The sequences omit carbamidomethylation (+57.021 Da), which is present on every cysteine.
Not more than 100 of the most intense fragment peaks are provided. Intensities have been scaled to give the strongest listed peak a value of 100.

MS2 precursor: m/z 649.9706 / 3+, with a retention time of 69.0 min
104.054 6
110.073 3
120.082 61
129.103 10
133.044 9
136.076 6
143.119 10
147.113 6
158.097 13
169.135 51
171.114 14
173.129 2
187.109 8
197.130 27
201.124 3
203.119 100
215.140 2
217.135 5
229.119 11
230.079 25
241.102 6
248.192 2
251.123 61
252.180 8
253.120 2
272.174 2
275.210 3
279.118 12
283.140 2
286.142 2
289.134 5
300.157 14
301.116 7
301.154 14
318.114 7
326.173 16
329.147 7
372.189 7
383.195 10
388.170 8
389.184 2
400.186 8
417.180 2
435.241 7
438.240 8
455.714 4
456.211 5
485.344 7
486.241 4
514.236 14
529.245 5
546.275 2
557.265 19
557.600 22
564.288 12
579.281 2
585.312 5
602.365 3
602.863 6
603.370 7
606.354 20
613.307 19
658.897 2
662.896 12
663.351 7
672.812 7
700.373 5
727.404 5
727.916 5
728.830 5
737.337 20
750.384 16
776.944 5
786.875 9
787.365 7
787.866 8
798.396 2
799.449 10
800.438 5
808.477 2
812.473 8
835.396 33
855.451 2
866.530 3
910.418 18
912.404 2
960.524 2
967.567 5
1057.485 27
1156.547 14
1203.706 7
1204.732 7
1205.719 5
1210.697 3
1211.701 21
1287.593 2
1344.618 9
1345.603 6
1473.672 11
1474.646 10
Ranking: {"FMPVEGMVFCSVECKK": "very high, 99%"}
Molecular formula: C85H134N20O24S4 | Calculated monoisotopic mass: 1946.8763 Da | Error: +7.0 ppm | Explained intensity: 45% | Source protein: Testin (TES, Q9UGI8) | Neutral mass: 1946.890 Da | Order not shown by the fragments: F1-M2
Marked peaks: M immonium (104.054); F immonium (120.082); y1-H2O+ (129.103); C(cam) immonium (133.044); y1+ (147.113); a2+ (251.123); y2+ (275.210); b2+ (279.118); int(VEG) (286.142); int(EGM) (318.114); int(PVE) (326.173); int(PVEG) (383.195); int(VEGM) (417.180); y3+ (435.241); y7++ (455.714); int(PVEGM) (514.236); y8++ (529.245); y4-H2O+ (546.275); y14+++ (557.265); y14+++ iso1 (557.600); y4+ (564.288); int(PVEGMV) (613.307); y5+ (663.351); y11++ (672.812); y12-NH3++ (728.830); y12++ (737.337); y6+ (750.384); y13++ (786.875); y14++ (835.396); y7+ (910.418); y8+ (1057.485); y9+ (1156.547); y10+ (1287.593); y11+ (1344.618); y12+ (1473.672)

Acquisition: Organism: Homo sapiens. Recorded for this sample: extract: whole proteome; method: triplex SILAC (light/medium/heavy), basic reversed-phase fractionation, Q Exactive; silac mix: light DMSO, medium lenalidomide 1 uM, heavy lenalidomide 10 uM; fraction: 21. Proteins were proteolysed with trypsin. These are HCD spectra.